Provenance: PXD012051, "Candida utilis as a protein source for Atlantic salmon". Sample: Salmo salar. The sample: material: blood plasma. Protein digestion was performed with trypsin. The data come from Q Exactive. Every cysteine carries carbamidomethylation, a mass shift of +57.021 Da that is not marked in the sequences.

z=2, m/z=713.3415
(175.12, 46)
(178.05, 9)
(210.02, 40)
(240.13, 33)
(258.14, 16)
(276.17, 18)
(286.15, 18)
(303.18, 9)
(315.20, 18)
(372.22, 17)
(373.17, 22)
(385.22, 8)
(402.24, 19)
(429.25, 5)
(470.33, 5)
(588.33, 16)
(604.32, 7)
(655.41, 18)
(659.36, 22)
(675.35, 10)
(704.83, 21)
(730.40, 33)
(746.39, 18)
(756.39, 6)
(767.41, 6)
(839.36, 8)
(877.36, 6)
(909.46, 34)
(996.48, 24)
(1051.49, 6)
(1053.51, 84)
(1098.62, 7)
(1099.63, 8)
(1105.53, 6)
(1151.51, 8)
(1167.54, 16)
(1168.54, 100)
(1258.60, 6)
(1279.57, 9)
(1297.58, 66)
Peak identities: 175.12 = y1 +R; 303.18 = y2 +Q; 402.24 = y3 +V; 604.32 = y4 +W[+15.9949]; 675.35 = y5 +A; 746.39 = y6 +A; 909.46 = y7 +Y; 996.48 = y8 +S; 1053.51 = y9 +G; 1168.54 = y10 +D; 1297.58 = y11 +E; 258.14 = b2 +KE; 373.17 = b3 +D; 286.15 = y2-NH3; 385.22 = y3-NH3; 1151.51 = y10-NH3; 1279.57 = y11-H2O; 240.13 = b2-H2O; 704.83 = precursor-NH3^2
Best hit: KEDGSYAAW[+15.9949]VQR
Estimated confidence: medium
Neutral mass: 1424.668 Da